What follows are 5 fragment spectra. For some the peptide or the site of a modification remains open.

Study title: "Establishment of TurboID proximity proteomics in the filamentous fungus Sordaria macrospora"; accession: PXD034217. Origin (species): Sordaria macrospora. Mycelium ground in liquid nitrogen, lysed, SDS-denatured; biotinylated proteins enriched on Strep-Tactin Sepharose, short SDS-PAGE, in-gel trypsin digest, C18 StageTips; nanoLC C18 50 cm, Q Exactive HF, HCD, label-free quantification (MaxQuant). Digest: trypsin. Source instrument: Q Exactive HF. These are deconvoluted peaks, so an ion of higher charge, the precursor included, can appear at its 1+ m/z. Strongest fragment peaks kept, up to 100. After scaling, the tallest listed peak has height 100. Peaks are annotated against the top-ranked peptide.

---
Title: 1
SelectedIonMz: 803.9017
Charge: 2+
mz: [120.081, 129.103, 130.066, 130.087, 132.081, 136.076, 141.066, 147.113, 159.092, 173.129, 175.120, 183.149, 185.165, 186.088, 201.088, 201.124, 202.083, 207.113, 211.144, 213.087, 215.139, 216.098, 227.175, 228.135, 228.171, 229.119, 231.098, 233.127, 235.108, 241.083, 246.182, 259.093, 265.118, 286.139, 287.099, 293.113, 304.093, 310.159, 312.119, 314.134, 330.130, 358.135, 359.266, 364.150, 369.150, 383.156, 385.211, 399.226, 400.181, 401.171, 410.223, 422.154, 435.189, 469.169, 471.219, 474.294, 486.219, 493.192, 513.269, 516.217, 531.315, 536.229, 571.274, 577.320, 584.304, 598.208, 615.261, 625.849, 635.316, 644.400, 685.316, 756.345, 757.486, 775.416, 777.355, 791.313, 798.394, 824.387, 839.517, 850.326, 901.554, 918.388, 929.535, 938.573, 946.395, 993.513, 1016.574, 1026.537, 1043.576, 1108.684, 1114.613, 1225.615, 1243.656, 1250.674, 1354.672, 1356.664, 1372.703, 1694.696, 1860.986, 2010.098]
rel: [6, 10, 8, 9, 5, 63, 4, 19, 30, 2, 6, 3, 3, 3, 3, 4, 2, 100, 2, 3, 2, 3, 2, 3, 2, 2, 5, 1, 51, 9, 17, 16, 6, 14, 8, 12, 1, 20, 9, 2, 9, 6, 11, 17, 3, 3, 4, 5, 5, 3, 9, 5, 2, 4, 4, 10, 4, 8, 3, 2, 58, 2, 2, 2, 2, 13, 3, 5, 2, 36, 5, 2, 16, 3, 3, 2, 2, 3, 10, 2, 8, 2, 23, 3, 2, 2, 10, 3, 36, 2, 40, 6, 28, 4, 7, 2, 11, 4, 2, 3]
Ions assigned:
y1+ +K 147.113
y2+ +V 246.182
y3+ +I 359.266
y4+ +D 474.294
y5+ +G 531.315
y6+ +L 644.400
y7+ +L 757.486
y8+ +D[Carbamidomethyl] 929.535
y9+ +N 1043.576
y10+ +A 1114.613
y11+ +E 1243.656
y12+ +E 1372.703
b2+ +AY 235.108
b3+ +E 364.150
b4+ +E 493.192
b7+ +AND[Carbamidomethyl] 850.326
y1-H2O+ 129.103
y1-NH3+ 130.087
y2-H2O+ 228.171
a2+ 207.113
int(AN) 186.088
int(EA) 201.088
int(DI-CO) 201.124
int(LL) 227.175
int(DI) 229.119
int(EE-CO) 231.098
int(EE-H2O) 241.083
int(EE) 259.093
int(YE-CO) 265.118
int(D[Carbamidomethyl]L) 286.139
int(ND[Carbamidomethyl]) 287.099
int(YE) 293.113
int(EEA-H2O) 312.119
int(EEA) 330.130
int(AND[Carbamidomethyl]) 358.135
int(GDIV) 385.211
int(D[Carbamidomethyl]LL) 399.226
int(ND[Carbamidomethyl]L) 400.181
int(YEE) 422.154
int(AND[Carbamidomethyl]L) 471.219
int(ND[Carbamidomethyl]LL) 513.269
immonium Y 136.076
Possible identities: {"AYEEAND[Carbamidomethyl]LLGDIVK": 0.90}
Chemical formula: C70H111N17O26 | Precursor error: +0.1 ppm | Residues whose order the peaks leave open: A1-Y2

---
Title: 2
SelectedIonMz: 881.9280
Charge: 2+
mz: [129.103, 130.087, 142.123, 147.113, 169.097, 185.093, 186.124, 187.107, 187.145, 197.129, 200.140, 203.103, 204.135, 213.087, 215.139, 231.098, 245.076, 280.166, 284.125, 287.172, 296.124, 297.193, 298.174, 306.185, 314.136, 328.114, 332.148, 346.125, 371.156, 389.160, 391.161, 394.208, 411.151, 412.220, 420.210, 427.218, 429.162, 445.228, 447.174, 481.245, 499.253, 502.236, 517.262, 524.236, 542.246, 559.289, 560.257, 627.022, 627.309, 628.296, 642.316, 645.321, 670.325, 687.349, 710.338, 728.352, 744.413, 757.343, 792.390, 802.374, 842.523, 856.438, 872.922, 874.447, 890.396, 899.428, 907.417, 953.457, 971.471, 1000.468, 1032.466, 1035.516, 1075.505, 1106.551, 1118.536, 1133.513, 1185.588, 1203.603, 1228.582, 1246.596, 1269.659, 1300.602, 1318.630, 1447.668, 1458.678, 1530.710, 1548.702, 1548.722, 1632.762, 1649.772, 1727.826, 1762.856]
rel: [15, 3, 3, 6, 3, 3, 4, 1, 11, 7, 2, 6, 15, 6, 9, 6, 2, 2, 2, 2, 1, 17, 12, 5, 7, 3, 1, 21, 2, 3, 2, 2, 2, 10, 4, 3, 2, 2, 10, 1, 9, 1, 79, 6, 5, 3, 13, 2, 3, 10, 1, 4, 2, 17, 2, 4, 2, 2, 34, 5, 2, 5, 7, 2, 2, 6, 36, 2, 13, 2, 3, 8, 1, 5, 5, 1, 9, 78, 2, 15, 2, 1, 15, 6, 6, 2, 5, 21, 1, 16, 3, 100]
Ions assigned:
y1+ +K 147.113
y2+ +G 204.135
y4+ +DT 420.210
y5+ +P 517.262
y6+ +Q 645.321
y7+ +F 792.390
y8+ +N[Deamidated] 907.417
y9+ +K 1035.516
y10+ +A 1106.551
y11+ +P 1203.603
y12+ +D 1318.630
y13+ +E 1447.668
y14+ +T 1548.722
y15+ +T 1649.772
b2+ +IT 215.139
b4+ +TE 445.228
b5+ +D 560.257
b7+ +PA 728.352
b8+ +K 856.438
b9+ +N[Deamidated] 971.471
b10+ +F 1118.536
b11+ +Q 1246.596
b13+ +PD 1458.678
y1-H2O+ 129.103
y1-NH3+ 130.087
y2-H2O+ 186.124
y2-NH3+ 187.107
y3-H2O+ 287.172
y5-H2O+ 499.253
y6-H2O+ 627.309
y6-NH3+ 628.296
y8-NH3+ 890.396
y11-H2O+ 1185.588
y14-H2O+ 1530.710
b2-H2O+ 197.129
b3-H2O+ 298.174
b4-H2O+ 427.218
b5-H2O+ 542.246
b7-H2O+ 710.338
b9-H2O+ 953.457
b11-H2O+ 1228.582
a2+ 187.145
parent-H2O++ 872.922
parent+ 1762.856
int(PA) 169.097
int(DP-CO) 185.093
int(AK) 200.140
int(TT) 203.103
int(DP) 213.087
int(TE) 231.098
int(ED) 245.076
int(DPA) 284.125
int(PDT-H2O) 296.124
int(PAK) 297.193
int(PDT) 314.136
int(TED-H2O) 328.114
int(TTE) 332.148
int(TED) 346.125
int(PDTG) 371.156
int(N[Deamidated]FQ) 391.161
int(DPAK) 412.220
int(TTED) 447.174
int(PAKN[Deamidated]F) 559.289
int(PAKN[Deamidated]FQ) 687.349
Possible identities: {"ITTEDPAKN[Deamidated]FQPDTGK": 0.99}
Chemical formula: C76H119N19O29 | Precursor error: -0.4 ppm | Residues whose order the peaks leave open: none

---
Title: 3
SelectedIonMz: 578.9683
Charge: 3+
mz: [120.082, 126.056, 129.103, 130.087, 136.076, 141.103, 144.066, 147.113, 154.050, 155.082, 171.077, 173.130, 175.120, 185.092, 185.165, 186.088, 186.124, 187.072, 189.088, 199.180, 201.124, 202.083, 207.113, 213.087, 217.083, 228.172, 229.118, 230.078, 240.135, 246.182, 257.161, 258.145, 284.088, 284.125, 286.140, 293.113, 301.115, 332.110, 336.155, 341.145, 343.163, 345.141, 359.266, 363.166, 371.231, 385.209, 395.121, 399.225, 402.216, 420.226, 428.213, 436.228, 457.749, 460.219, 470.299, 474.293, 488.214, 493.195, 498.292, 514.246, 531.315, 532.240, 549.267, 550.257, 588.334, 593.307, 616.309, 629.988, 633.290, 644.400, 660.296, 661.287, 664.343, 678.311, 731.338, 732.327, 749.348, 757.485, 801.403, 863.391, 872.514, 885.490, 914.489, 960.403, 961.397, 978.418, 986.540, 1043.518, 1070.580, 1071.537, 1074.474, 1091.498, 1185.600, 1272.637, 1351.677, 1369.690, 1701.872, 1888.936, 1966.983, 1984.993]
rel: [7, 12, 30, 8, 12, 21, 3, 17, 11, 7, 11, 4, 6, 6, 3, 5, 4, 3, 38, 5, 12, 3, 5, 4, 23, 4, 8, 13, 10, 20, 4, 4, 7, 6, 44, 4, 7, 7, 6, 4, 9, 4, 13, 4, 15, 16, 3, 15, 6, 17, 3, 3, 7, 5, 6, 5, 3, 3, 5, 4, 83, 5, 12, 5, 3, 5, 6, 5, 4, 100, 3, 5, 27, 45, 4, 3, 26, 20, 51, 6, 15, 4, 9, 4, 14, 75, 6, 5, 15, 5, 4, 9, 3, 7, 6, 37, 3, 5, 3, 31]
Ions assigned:
y1+ +K 147.113
y2+ +V 246.182
y3+ +I 359.266
y4+ +D 474.293
y5+ +G 531.315
y6+ +L 644.400
y7+ +L 757.485
y8+ +D 872.514
b1+ +[Carbamidomethyl]-K 186.124
b2+ +A 257.161
b3+ +Y 420.226
b4+ +E 549.267
b5+ +E 678.311
b6+ +A 749.348
b7+ +N 863.391
b8+ +D 978.418
b9+ +L 1091.498
y1-H2O+ 129.103
y1-NH3+ 130.087
y2-H2O+ 228.172
b2-NH3+ 240.135
b3-H2O+ 402.216
b4-NH3+ 532.240
b5-H2O+ 660.296
b5-NH3+ 661.287
b6-H2O+ 731.338
b6-NH3+ 732.327
b8-H2O+ 960.403
b8-NH3+ 961.397
b9-NH3+ 1074.474
int(AN) 186.088
int(DL-CO) 201.124
int(ND-CO) 202.083
int(DL) 229.118
int(ND) 230.078
int(LGD) 286.140
int(YE) 293.113
int(AND) 301.115
int(NDL) 343.163
int(GDIV) 385.209
int(DLLG) 399.225
int(AYEE) 493.195
immonium Y 136.076
Possible identities: {"[Carbamidomethyl]-KAYEEANDLLGDIVK": 0.75, "K[Carbamidomethyl]AYEEANDLLGDIVK": 0.15}

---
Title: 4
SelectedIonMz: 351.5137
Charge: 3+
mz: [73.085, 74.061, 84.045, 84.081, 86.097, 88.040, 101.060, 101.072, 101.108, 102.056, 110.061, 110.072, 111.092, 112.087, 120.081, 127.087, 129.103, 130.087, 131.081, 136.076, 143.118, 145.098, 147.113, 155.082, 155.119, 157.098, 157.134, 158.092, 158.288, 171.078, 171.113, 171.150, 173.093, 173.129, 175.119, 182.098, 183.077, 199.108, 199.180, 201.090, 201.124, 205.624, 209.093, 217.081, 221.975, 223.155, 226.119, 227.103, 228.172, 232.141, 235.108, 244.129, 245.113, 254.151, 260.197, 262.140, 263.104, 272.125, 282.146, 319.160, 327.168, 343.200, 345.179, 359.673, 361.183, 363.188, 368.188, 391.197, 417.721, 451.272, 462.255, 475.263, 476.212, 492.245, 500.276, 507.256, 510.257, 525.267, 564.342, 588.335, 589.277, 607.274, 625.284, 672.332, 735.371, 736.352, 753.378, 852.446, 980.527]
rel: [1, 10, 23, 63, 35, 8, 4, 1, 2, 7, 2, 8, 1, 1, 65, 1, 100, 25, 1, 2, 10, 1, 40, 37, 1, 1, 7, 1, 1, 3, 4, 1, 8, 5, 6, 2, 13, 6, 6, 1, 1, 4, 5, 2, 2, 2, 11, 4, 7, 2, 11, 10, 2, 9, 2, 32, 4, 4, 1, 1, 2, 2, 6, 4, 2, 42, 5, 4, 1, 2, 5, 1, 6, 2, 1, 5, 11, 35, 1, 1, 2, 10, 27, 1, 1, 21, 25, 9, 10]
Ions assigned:
y1+ +K 147.113
y1++ 74.061
y2+ +D 262.140
y3+ +T 363.188
y3++ 182.098
y4+ +F 510.257
y5+ +D 625.284
y6+ +K 753.378
y7+ +V 852.446
b2+ +EA 201.090
y1-H2O+ 129.103
y1-NH3+ 130.087
y2-H2O+ 244.129
y2-NH3+ 245.113
y3-H2O+ 345.179
y4-H2O+ 492.245
y5-H2O+ 607.274
y6-H2O+ 735.371
y6-NH3+ 736.352
y6-H2O++ 368.188
y7-H2O++ 417.721
b2-H2O+ 183.077
b3-H2O+ 282.146
b4-H2O++ 205.624
b5-H2O+ 525.267
b6-H2O+ 672.332
a1+ 102.056
a2+ 173.093
int(AV-CO) 143.118
int(AV) 171.113
int(TD) 217.081
int(VK) 228.172
int(DF-CO) 235.108
int(DF) 263.104
int(VKD) 343.200
int(KDF) 391.197
immonium E-H2O 84.045
immonium K-NH3 84.081
immonium D 88.040
immonium K 101.108
immonium F 120.081
Possible identities: {"EAVKDFTDK": 0.99}
Chemical formula: C46H73N11O17 | Precursor error: +0.6 ppm | Specificity: one end was not made by the enzyme | Residues whose order the peaks leave open: E1-A2

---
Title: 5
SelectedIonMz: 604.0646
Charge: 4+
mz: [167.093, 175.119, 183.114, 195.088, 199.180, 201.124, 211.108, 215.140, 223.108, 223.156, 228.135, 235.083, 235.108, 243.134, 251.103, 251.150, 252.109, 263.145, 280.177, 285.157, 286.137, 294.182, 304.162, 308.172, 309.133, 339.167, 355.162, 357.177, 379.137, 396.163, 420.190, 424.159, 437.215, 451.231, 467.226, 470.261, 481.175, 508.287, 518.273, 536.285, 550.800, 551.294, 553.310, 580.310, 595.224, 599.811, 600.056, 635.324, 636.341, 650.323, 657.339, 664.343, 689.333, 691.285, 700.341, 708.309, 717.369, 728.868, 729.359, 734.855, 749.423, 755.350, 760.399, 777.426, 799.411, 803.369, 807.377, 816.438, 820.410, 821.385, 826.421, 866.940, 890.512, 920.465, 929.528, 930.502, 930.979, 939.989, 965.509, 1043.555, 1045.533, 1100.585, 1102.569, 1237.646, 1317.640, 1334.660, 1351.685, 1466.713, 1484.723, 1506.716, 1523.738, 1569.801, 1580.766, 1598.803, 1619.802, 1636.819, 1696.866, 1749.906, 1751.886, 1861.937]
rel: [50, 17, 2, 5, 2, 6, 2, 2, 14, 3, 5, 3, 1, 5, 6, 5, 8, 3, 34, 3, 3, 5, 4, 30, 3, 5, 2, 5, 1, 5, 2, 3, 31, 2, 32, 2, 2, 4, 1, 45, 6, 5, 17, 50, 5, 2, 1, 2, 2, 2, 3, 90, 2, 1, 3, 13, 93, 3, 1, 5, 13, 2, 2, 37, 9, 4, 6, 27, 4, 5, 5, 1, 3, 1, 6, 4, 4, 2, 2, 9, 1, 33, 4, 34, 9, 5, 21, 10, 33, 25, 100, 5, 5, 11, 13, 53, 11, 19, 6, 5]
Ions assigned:
y1+ +R 175.119
y2+ +E 304.162
y3+ +Y 467.226
y4+ +L 580.310
y5+ +H 717.369
y6+ +V 816.438
y7+ +I 929.528
y8+ +N 1043.555
y9+ +G 1100.585
y9++ 550.800
y10+ +H 1237.646
y11+ +N 1351.685
y11+++ 451.231
y12+ +D 1466.713
y13+ +G 1523.738
y14+ +L 1636.819
y15+ +L 1749.906
b1+ +[Carbamidomethyl]-H 195.088
b2+ +I 308.172
b3+ +E 437.215
b4+ +V 536.285
b5+ +Q 664.343
b6+ +L 777.426
b7+ +L 890.512
b11++ 657.339
b13+ +GN 1484.723
b14++ +I 799.411
b15+ +V 1696.866
y5-NH3+ 700.341
y11-NH3+ 1334.660
y13-NH3+ 1506.716
y14-NH3+ 1619.802
y15-NH3++ 866.940
y16-NH3++ 930.979
b4-H2O+ 518.273
b6-NH3+ 760.399
b8-NH3+ 930.502
b9-NH3+ 1045.533
b17-NH3++ 965.509
a1+ 167.093
a2+ 280.177
a4+ 508.287
parent-NH3++++ 599.811
int(IE-CO) 215.140
int(HL-CO) 223.156
int(VQ) 228.135
int(IE) 243.134
int(HL) 251.150
int(NH) 252.109
int(GNI) 285.157
int(NHG) 309.133
int(EVQ-H2O) 339.167
int(EVQ) 357.177
int(GDNH) 424.159
int(IEVQ) 470.261
parent-NH3++++ iso1 600.056
Possible identities: {"[Carbamidomethyl]-HIEVQLLGDNHGNIVHLYER": 0.45, "H[Carbamidomethyl]IEVQLLGDNHGNIVHLYER": 0.40}